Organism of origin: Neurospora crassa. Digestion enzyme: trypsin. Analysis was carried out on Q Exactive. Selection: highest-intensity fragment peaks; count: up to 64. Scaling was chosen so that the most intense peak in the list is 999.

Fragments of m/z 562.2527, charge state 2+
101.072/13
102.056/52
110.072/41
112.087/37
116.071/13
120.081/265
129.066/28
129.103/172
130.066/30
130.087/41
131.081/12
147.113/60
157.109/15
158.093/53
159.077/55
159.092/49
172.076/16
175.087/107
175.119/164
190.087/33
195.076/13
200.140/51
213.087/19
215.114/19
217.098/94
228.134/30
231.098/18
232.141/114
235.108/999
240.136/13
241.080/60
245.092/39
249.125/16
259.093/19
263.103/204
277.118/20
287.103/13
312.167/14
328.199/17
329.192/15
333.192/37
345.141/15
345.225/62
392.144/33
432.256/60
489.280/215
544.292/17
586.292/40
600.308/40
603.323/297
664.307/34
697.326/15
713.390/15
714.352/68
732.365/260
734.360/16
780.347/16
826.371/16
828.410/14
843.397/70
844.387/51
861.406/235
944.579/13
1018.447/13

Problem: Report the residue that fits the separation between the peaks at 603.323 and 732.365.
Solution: Difference 129.042, in line with glutamate (E) (residue mass 129.043).

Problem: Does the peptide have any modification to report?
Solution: The answer is no.

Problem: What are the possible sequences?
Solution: DFEENGSLGR (very high, 99%)

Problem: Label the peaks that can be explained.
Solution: 102.056 = imm E, 112.087 = imm R-NH3, 120.081 = imm F, 157.109 = y1-H2O, 158.093 = y1-NH3, 175.119 = y1, 215.114 = y2-NH3, 231.098 = EE-CO internal, 232.141 = y2, 235.108 = a2, 241.080 = EE-H2O internal, 245.092 = b2-H2O, 249.125 = FE-CO internal, 259.093 = EE internal, 263.103 = b2, 277.118 = FE internal, 328.199 = y3-NH3, 345.225 = y3, 392.144 = b3, 432.256 = y4, 489.280 = y5, 586.292 = y6-NH3, 603.323 = y6, 714.352 = y7-H2O, 732.365 = y7, 843.397 = y8-H2O, 844.387 = y8-NH3, 861.406 = y8